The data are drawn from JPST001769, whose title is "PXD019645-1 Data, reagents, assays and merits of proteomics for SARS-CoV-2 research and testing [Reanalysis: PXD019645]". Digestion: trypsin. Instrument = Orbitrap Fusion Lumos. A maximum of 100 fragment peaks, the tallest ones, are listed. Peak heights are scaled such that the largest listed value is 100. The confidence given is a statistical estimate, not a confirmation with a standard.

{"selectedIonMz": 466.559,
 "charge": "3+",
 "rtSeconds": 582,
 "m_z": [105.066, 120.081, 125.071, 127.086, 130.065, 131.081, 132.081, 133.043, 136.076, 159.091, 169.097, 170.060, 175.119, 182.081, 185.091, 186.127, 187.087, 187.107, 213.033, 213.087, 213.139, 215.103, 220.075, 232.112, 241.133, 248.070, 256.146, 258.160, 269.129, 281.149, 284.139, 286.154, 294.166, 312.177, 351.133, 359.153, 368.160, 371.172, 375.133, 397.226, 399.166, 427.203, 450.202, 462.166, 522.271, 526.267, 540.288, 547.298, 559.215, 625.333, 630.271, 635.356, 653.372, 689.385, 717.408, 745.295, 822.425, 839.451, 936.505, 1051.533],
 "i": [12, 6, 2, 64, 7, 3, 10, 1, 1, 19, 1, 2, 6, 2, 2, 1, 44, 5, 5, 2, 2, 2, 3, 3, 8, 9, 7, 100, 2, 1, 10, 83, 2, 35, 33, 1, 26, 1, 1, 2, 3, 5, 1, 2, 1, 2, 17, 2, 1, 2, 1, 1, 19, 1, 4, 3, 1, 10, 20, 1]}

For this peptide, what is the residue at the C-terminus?
It is arginine (R).

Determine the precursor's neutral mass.
The m/z less the proton mass (1.00728), all multiplied by 3, is 1396.655 Da.

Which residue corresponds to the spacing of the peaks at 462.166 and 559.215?
The gap comes to 97.049. The residue that fits is proline (P), residue mass 97.053.

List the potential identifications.
  SC(+57.02)VDPWLLDHR | 99%

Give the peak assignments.
  175.119 y1 +R
  312.177 y2 +H
  427.203 y3 +D
  540.288 y4 +L
  653.372 y5 +L
  839.451 y6 +W
  936.505 y7 +P
  1051.533 y8 +D
  526.267 y8^2
  248.070 b2 +SC(+57.02)
  462.166 b4 +VD
  559.215 b5 +P
  745.295 b6 +W
  294.166 y2-H2O
  635.356 y5-H2O
  822.425 y6-NH3
  220.075 a2
  375.133 internal-C(+57.02)VD
  397.226 internal-PWL
  399.166 internal-DPW
  625.333 internal-PWLLD
  133.043 immonium C(cam)
  159.091 immonium W

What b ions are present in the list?
b2, b4, b5 and b6.